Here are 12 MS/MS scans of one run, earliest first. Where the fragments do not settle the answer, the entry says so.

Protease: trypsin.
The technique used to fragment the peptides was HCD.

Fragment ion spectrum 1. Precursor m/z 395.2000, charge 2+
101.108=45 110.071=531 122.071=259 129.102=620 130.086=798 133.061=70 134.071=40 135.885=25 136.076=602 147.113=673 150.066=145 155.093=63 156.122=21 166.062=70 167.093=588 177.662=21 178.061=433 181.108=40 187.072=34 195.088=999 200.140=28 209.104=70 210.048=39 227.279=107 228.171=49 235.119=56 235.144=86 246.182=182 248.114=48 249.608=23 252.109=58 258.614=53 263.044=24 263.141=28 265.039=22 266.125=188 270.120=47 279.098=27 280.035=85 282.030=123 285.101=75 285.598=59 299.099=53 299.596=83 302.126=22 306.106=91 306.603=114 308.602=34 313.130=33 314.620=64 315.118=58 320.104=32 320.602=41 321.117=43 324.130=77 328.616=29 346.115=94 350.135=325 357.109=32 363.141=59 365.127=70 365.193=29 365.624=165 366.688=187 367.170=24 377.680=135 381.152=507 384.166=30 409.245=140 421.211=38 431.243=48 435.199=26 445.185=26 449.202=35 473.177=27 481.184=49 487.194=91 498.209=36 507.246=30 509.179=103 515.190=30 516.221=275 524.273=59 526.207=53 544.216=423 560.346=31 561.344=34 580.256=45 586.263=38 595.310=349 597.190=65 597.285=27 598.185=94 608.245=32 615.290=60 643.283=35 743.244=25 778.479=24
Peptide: GHADYVK
Confidence: 99%
Fragment ions:
m/z 101.108: imm(K)
m/z 110.071: imm(H)
m/z 129.102: y1-H2O
m/z 130.086: y1-NH3
m/z 136.076: imm(Y)
m/z 147.113: y1
m/z 167.093: a2
m/z 181.108: int. HA-CO
m/z 187.072: int. AD
m/z 195.088: b2
m/z 209.104: int. HA
m/z 228.171: y2-H2O
m/z 235.144: int. YV-CO
m/z 246.182: y2
m/z 248.114: b3-H2O
m/z 263.141: int. YV
m/z 266.125: b3
m/z 279.098: int. DY
m/z 324.130: int. HAD
m/z 350.135: int. ADY
m/z 363.141: b4-H2O
m/z 366.688: y6²⁺
m/z 381.152: b4
m/z 409.245: y3
m/z 449.202: int. ADYV
m/z 487.194: int. HADY
m/z 507.246: y4-NH3
m/z 516.221: a5
m/z 524.273: y4
m/z 526.207: b5-H2O
m/z 544.216: b5
m/z 595.310: y5
m/z 615.290: a6
m/z 643.283: b6

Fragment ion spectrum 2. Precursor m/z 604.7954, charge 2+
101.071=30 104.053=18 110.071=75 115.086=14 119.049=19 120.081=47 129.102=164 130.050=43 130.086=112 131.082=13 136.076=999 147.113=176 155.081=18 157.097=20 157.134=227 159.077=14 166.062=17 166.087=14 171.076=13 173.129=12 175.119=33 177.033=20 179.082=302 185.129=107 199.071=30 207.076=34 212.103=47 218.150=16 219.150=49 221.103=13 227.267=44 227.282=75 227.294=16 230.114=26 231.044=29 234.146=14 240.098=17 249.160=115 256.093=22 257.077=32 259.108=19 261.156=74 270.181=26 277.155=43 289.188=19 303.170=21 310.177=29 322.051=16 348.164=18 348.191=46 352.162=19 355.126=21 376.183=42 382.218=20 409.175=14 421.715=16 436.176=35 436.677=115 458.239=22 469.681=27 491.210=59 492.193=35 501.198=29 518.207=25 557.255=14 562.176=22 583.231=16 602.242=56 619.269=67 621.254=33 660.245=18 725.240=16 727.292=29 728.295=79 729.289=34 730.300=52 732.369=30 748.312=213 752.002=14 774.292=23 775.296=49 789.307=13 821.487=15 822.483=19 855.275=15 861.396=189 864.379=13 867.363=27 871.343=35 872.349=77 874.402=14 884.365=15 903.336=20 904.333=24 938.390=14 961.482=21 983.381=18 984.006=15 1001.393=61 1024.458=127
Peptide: ALYLEQDDGGK
Confidence: 99%
Fragment ions:
m/z 101.071: imm(Q)
m/z 129.102: y1-H2O
m/z 130.086: y1-NH3
m/z 136.076: imm(Y)
m/z 147.113: y1
m/z 157.134: a2
m/z 185.129: b2
m/z 249.160: int. LY-CO
m/z 261.156: y3
m/z 277.155: int. LY
m/z 348.191: b3
m/z 376.183: y4
m/z 491.210: y5
m/z 602.242: y6-NH3
m/z 619.269: y6
m/z 730.300: y7-H2O
m/z 748.312: y7
m/z 861.396: y8
m/z 1024.458: y9

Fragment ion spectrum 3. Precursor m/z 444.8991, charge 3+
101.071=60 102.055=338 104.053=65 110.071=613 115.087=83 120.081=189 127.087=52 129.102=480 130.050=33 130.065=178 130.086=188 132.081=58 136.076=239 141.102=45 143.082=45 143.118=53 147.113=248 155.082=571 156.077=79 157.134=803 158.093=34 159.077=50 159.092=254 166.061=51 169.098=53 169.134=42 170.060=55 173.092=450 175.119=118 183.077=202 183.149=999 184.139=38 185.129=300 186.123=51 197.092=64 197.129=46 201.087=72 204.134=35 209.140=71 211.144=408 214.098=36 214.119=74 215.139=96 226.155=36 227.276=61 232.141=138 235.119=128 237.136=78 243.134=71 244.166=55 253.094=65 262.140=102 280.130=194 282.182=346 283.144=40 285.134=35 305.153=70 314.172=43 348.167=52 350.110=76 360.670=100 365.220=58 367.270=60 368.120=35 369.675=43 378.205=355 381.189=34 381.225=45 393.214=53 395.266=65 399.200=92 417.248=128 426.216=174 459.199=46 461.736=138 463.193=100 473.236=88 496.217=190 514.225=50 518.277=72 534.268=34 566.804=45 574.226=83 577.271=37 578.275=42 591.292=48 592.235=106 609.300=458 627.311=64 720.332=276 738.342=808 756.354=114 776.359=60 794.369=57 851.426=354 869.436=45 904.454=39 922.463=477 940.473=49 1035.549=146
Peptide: no confident match

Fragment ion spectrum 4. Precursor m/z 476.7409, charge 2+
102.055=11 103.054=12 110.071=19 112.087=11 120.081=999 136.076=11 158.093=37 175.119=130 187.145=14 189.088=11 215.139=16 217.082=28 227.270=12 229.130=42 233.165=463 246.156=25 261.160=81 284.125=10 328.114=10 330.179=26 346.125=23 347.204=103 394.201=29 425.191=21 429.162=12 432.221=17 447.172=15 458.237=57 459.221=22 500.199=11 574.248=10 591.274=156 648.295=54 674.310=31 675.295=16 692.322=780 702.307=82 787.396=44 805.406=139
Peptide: FLTDETAR
Confidence: 99%
Fragment ions:
m/z 102.055: imm(E)
m/z 112.087: imm(R-NH3)
m/z 120.081: imm(F)
m/z 158.093: y1-NH3
m/z 175.119: y1
m/z 187.145: int. LT-CO
m/z 189.088: int. TD-CO
m/z 215.139: int. LT
m/z 217.082: int. TD
m/z 229.130: y2-NH3
m/z 233.165: a2
m/z 246.156: y2
m/z 261.160: b2
m/z 328.114: int. TDE-H2O
m/z 330.179: y3-NH3
m/z 346.125: int. TDE
m/z 347.204: y3
m/z 394.201: y7-H2O²⁺
m/z 447.172: int. TDET
m/z 458.237: y4-H2O
m/z 459.221: b4-H2O
m/z 574.248: y5-NH3
m/z 591.274: y5
m/z 674.310: y6-H2O
m/z 675.295: y6-NH3
m/z 692.322: y6
m/z 787.396: y7-H2O
m/z 805.406: y7

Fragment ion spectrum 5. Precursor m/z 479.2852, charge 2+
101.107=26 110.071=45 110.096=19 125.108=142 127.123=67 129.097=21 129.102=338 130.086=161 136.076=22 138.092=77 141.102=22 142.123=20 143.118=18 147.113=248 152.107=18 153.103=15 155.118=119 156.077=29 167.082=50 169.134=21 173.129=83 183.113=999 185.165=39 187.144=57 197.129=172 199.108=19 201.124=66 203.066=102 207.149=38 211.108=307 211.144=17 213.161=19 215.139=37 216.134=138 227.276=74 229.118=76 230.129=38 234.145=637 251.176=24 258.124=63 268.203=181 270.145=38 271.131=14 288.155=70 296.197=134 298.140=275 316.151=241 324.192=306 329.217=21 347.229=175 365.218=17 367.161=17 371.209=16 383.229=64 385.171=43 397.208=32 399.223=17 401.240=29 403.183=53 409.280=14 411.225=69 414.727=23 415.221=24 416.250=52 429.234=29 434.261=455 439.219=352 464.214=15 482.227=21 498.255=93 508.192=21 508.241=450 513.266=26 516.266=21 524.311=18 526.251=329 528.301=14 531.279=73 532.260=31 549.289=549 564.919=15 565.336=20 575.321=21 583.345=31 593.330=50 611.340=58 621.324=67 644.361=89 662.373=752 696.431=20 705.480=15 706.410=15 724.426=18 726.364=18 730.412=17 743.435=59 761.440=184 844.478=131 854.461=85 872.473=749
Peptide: LT[-18.0106]VLDSLSK
Confidence: 90%
Fragment ions:
m/z 101.107: imm(K)
m/z 129.102: y1-H2O
m/z 130.086: y1-NH3
m/z 147.113: y1
m/z 169.134: a2
m/z 197.129: b2
m/z 216.134: y2-H2O
m/z 234.145: y2
m/z 268.203: a3
m/z 270.145: int. SLS-H2O
m/z 288.155: int. SLS
m/z 296.197: b3
m/z 298.140: int. LDS-H2O
m/z 316.151: int. LDS
m/z 329.217: y3-H2O
m/z 347.229: y3
m/z 403.183: int. DSLS
m/z 409.280: b4
m/z 411.225: int. T[-18.0106]VLD
m/z 415.221: int. VLDS
m/z 416.250: y4-H2O
m/z 429.234: int. LDSL
m/z 434.261: y4
m/z 524.311: b5
m/z 531.279: y5-H2O
m/z 532.260: y5-NH3
m/z 549.289: y5
m/z 583.345: a6
m/z 593.330: b6-H2O
m/z 611.340: b6
m/z 644.361: y6-H2O
m/z 662.373: y6
m/z 696.431: a7
m/z 706.410: b7-H2O
m/z 724.426: b7
m/z 743.435: y7-H2O
m/z 761.440: y7
m/z 844.478: y8

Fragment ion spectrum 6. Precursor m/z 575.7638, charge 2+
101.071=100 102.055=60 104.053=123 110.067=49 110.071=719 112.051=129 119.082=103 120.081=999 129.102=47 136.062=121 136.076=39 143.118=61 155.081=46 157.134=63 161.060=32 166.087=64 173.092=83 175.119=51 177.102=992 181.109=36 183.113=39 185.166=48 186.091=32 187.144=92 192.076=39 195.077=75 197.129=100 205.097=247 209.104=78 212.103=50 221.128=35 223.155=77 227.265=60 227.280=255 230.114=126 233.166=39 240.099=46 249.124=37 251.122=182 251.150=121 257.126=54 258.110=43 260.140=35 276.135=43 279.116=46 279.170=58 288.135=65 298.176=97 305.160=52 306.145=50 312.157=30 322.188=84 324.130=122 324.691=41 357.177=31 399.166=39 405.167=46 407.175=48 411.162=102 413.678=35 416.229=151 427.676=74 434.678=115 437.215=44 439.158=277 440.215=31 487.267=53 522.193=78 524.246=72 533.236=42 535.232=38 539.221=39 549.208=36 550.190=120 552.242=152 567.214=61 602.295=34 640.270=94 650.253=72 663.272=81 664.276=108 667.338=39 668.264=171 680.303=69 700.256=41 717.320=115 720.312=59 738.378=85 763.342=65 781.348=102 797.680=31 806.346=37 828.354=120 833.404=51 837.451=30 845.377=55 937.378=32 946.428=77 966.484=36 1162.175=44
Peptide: GFTQDDAHIF
Confidence: 99%
Fragment ions:
m/z 101.071: imm(Q)
m/z 110.071: imm(H)
m/z 120.081: imm(F)
m/z 166.087: y1
m/z 177.102: a2
m/z 205.097: b2
m/z 279.170: y2
m/z 288.135: b3-H2O
m/z 306.145: b3
m/z 322.188: int. AHI
m/z 324.130: int. DAH
m/z 416.229: y3
m/z 427.676: b8-H2O²⁺
m/z 437.215: int. DAHI
m/z 439.158: int. DDAH
m/z 487.267: y4
m/z 602.295: y5
m/z 717.320: y6
m/z 828.354: y7-NH3
m/z 845.377: y7
m/z 946.428: y8

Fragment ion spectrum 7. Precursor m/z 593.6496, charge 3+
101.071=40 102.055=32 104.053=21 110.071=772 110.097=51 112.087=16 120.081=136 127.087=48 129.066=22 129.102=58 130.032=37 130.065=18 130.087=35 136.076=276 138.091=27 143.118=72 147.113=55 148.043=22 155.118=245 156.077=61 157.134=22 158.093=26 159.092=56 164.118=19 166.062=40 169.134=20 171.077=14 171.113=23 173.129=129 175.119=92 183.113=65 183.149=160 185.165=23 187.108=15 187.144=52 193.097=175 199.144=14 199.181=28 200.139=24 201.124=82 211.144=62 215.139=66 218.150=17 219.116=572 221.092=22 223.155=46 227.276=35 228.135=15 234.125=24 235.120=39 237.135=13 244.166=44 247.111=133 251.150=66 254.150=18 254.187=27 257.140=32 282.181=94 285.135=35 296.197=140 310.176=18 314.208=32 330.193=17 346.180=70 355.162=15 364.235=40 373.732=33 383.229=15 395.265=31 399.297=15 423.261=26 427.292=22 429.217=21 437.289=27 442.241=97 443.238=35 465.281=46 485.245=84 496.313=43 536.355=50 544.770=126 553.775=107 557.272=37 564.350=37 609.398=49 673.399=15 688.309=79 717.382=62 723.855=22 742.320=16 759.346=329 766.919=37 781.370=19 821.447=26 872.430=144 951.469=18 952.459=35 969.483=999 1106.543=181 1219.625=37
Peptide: M[+15.9949]VVTLIHPIAMDD[-18.0106]GLR
Confidence: 80%
Close rivals: M[+15.9949]VVTLIHPIAMD[-18.0106]DGLR, 5%
Too few site-determining ions to place the modification firmly.
Fragment ions for the leading candidate:
m/z 104.053: imm(M)
m/z 110.071: imm(H)
m/z 112.087: imm(R-NH3)
m/z 143.118: int. GL-CO
m/z 158.093: y1-NH3
m/z 171.113: int. GL
m/z 173.129: int. VT-CO
m/z 175.119: y1
m/z 183.113: b2-CH4SO
m/z 183.149: int. PI-CO
m/z 187.144: int. TL-CO
m/z 199.144: int. VV
m/z 201.124: int. VT
m/z 211.144: int. PI
m/z 215.139: int. TL
m/z 219.116: a2
m/z 223.155: int. IH-CO
m/z 235.120: int. HP
m/z 247.111: b2
m/z 251.150: int. IH
m/z 282.181: b3-CH4SO
m/z 296.197: int. VTL-H2O
m/z 314.208: int. VTL
m/z 346.180: b3
m/z 364.235: int. LIH
m/z 383.229: b4-CH4SO
m/z 427.292: int. VTLI
m/z 429.217: b4-H2O
m/z 442.241: y4
m/z 465.281: int. TLIH
m/z 485.245: y9²⁺
m/z 496.313: b5-CH4SO
m/z 544.770: y10-H2O²⁺
m/z 553.775: y10²⁺
m/z 557.272: y5
m/z 609.398: b6-CH4SO
m/z 673.399: b6
m/z 688.309: y6
m/z 717.382: y13²⁺
m/z 742.320: y7-NH3
m/z 759.346: y7
m/z 766.919: y14²⁺
m/z 872.430: y8
m/z 951.469: y9-H2O
m/z 952.459: y9-NH3
m/z 969.483: y9
m/z 1106.543: y10
m/z 1219.625: y11

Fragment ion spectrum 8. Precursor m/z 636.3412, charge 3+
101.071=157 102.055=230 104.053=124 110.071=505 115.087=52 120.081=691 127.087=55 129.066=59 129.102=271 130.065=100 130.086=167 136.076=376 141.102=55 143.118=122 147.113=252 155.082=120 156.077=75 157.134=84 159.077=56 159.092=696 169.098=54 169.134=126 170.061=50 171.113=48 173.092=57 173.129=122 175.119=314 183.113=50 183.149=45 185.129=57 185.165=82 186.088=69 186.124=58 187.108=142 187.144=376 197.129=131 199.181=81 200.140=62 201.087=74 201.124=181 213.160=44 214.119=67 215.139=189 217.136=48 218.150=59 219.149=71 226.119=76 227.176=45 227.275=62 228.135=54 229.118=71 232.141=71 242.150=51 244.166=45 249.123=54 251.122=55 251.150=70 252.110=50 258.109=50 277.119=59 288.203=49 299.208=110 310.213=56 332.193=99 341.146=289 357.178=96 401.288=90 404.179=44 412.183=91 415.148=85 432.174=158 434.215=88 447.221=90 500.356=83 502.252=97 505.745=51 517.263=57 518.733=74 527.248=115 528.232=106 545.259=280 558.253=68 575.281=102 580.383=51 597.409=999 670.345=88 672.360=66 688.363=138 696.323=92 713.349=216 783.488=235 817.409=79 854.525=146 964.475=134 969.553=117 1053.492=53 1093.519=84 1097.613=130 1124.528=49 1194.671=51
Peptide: [+43.0058]-HNHLPAPGADAWPVLIR
Confidence: 50%
Fragment ions:
m/z 110.071: imm(H)
m/z 159.092: imm(W)
m/z 175.119: y1
m/z 226.119: int. APG
m/z 258.109: int. ADA
m/z 288.203: y2
m/z 299.208: y5²⁺
m/z 310.213: int. PVL
m/z 341.146: int. PGAD
m/z 357.178: b6²⁺
m/z 401.288: y3
m/z 404.179: a3
m/z 412.183: int. PGADA
m/z 415.148: b3-NH3
m/z 432.174: b3
m/z 434.215: b8²⁺
m/z 500.356: y4
m/z 517.263: a4
m/z 518.733: b10-NH3²⁺
m/z 527.248: b10²⁺
m/z 528.232: b4-NH3
m/z 545.259: b4
m/z 580.383: y5-NH3
m/z 597.409: y5
m/z 696.323: b6-NH3
m/z 713.349: b6
m/z 783.488: y6
m/z 854.525: y7
m/z 969.553: y8
m/z 1053.492: b10
m/z 1097.613: y10
m/z 1124.528: b11
m/z 1194.671: y11

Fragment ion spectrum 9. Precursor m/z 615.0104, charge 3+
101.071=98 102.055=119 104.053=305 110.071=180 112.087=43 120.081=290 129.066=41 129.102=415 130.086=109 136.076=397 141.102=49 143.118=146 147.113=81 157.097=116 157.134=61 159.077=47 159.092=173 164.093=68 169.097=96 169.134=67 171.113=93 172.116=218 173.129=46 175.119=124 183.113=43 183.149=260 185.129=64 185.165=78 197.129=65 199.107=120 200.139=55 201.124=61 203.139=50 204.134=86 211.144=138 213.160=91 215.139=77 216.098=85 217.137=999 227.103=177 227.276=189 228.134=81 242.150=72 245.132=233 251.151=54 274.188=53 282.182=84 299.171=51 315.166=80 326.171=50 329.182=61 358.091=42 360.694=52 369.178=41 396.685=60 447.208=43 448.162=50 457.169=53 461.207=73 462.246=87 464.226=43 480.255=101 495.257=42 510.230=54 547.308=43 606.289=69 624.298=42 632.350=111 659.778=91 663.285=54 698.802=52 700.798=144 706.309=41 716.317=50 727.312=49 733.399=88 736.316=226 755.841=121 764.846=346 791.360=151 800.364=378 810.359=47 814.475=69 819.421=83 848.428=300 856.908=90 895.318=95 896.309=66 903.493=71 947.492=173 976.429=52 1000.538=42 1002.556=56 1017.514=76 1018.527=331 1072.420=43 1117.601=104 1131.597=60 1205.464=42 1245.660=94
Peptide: GVLTNLGAVAVDTGIFT[-18.0106]GR
Confidence: 65%
Close rivals: GVLTNLGAVAVDT[-18.0106]GIFTGR, 15%
Too few site-determining ions to place the modification firmly.
Fragment ions for the leading candidate:
m/z 112.087: imm(R-NH3)
m/z 120.081: imm(F)
m/z 129.102: a2
m/z 157.097: b2
m/z 175.119: y1
m/z 462.246: y4
m/z 632.350: y6
m/z 733.399: y7
m/z 848.428: y8
m/z 947.492: y9
m/z 1018.527: y10
m/z 1117.601: y11
m/z 1245.660: y13

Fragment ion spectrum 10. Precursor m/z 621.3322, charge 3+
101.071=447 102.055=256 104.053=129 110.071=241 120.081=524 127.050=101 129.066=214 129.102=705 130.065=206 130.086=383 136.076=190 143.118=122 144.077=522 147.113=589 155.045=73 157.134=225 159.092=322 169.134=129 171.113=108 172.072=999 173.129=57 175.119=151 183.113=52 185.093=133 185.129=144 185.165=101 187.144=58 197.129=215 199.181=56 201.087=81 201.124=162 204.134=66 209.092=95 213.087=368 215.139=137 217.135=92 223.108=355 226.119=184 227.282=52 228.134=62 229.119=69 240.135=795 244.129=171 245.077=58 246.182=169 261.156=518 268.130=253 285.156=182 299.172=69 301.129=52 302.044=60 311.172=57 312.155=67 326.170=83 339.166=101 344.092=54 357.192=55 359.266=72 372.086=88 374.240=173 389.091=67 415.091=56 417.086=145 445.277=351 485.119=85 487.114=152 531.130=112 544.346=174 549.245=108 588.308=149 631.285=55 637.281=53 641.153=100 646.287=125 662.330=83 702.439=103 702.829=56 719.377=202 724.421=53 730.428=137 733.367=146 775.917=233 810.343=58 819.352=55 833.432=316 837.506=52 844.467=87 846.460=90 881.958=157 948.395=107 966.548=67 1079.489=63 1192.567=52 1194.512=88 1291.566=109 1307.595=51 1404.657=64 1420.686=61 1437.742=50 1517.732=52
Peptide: VPDIGADEVEITEILVK with a sodium ion in place of a proton (+21.982 Da) (unlocalised)
Confidence: 90%
Fragment ions:
m/z 102.055: imm(E)
m/z 129.102: y1-H2O
m/z 130.086: y1-NH3
m/z 147.113: y1
m/z 169.134: a2
m/z 197.129: b2
m/z 246.182: y2
m/z 312.155: b3
m/z 359.266: y3
m/z 588.308: y16³⁺
m/z 719.377: y13²⁺
m/z 724.421: y6
m/z 775.917: y14²⁺
m/z 833.432: y15²⁺
m/z 837.506: y7
m/z 881.958: y16²⁺
m/z 966.548: y8
m/z 1437.742: y13

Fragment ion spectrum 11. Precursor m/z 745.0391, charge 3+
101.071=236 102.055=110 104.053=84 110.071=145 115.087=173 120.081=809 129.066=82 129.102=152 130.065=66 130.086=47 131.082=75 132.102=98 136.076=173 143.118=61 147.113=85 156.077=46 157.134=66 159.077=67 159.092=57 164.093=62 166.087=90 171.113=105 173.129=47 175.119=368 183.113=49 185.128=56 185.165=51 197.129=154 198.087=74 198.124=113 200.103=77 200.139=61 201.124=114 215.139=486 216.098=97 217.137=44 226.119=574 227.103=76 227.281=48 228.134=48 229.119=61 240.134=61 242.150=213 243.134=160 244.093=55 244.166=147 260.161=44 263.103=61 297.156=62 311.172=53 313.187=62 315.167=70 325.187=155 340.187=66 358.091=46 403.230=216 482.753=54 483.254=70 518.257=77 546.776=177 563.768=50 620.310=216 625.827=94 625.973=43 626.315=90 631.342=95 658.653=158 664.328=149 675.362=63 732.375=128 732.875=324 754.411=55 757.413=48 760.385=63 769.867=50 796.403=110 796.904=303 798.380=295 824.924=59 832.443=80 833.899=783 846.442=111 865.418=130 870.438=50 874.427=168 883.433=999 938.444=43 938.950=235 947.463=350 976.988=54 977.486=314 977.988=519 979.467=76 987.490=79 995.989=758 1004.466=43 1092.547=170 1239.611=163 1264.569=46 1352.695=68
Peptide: EIPQVAGSLEEALNELDLDR, carrying a sodium ion in place of a proton (+21.982 Da) at an undetermined site
Confidence: 45%
Close rivals: EIPQVAGSLEEALNELDIDR with a sodium ion in place of a proton (+21.982 Da); the site is not settled, 45%
Mass alone cannot separate the I and L versions.
Fragment ions for the leading candidate:
m/z 101.071: imm(Q)
m/z 102.055: a1
m/z 175.119: y1
m/z 198.087: int. AGS-H2O
m/z 215.139: a2
m/z 216.098: int. AGS
m/z 228.134: int. VAG
m/z 243.134: b2
m/z 315.167: int. VAGS
m/z 325.187: int. PQV
m/z 340.187: b3
m/z 403.230: y3
m/z 518.257: y4
m/z 631.342: y5
m/z 664.328: y18³⁺
m/z 760.385: y6
m/z 769.867: y13²⁺
m/z 798.380: y14²⁺
m/z 833.899: y15²⁺
m/z 874.427: y7
m/z 883.433: y16²⁺
m/z 938.950: y17-NH3²⁺
m/z 947.463: y17²⁺
m/z 995.989: y18²⁺

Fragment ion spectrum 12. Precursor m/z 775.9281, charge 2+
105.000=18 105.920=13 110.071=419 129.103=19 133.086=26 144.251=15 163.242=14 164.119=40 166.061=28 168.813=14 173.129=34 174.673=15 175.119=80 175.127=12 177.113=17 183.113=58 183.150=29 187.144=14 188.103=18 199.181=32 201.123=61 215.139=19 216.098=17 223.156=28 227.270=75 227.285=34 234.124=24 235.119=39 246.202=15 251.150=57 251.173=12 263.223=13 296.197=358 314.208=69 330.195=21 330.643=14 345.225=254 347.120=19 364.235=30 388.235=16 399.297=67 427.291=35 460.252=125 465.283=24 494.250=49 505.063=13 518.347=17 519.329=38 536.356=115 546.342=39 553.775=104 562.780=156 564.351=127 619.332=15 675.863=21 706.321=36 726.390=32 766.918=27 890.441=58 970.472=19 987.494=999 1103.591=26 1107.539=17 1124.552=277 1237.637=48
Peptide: VTLIHPIAMDDGLR
Confidence: 90%
Fragment ions:
m/z 110.071: imm(H)
m/z 173.129: a2
m/z 175.119: y1
m/z 183.113: b2-H2O
m/z 187.144: int. TL-CO
m/z 201.123: b2
m/z 215.139: int. TL
m/z 223.156: int. IH-CO
m/z 235.119: int. HP
m/z 251.150: int. IH
m/z 296.197: b3-H2O
m/z 314.208: b3
m/z 345.225: y3
m/z 364.235: int. LIH
m/z 399.297: a4
m/z 427.291: b4
m/z 460.252: y4
m/z 465.283: int. TLIH
m/z 494.250: y9²⁺
m/z 536.356: a5
m/z 546.342: b5-H2O
m/z 553.775: y10-H2O²⁺
m/z 562.780: y10²⁺
m/z 564.351: b5
m/z 675.863: y12²⁺
m/z 706.321: y6
m/z 726.390: y13²⁺
m/z 766.918: precursor-H2O²⁺
m/z 890.441: y8
m/z 970.472: y9-NH3
m/z 987.494: y9
m/z 1124.552: y10
m/z 1237.637: y11